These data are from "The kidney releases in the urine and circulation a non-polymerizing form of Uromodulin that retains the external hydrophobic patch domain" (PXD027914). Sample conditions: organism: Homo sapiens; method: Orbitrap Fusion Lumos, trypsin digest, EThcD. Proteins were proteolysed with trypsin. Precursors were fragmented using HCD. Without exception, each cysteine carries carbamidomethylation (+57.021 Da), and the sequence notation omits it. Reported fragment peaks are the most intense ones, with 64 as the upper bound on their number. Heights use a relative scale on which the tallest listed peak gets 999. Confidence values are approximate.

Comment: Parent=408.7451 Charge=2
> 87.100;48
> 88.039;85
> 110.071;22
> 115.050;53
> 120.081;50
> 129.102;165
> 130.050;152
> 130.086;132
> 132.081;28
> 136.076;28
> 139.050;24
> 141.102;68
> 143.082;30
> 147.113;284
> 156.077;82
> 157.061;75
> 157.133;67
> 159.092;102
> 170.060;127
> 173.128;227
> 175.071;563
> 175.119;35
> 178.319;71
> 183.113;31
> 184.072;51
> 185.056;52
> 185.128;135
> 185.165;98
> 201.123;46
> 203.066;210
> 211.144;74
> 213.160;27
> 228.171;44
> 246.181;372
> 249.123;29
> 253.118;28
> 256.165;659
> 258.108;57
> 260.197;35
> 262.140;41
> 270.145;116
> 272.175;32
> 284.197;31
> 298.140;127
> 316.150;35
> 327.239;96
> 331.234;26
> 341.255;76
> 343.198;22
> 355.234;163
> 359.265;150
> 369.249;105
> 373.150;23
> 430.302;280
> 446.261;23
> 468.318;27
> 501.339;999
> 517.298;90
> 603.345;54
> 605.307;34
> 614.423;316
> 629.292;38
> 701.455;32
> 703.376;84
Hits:
  DSIAALVK	95%
Monoisotopic mass: 815.4753 Da
Mass error: +0.5 ppm
Cleavages seen: 7 of 7
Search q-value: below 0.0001
Order not shown by the fragments: none
Annotation: a1 (88.039), y1-18 (129.102), y1-17 (130.086), int(AA) (143.082), y1 (147.113), int(IA-28) (157.133), int(SI-28) (173.128), a2 (175.071), int(SI-18) (183.113), b2-18 (185.056), int(IA) (185.128), int(LV-28) (185.165), int(SI) (201.123), b2 (203.066), int(LV) (213.160), y2-18 (228.171), y2 (246.181), int(IAA) (256.165), int(ALV) (284.197), b3-18 (298.140), b3 (316.150), y3-18 (341.255), int(SIAA) (343.198), int(AALV) (355.234), y3 (359.265), int(IAAL) (369.249), y4 (430.302), y5 (501.339), y6 (614.423), y7 (701.455)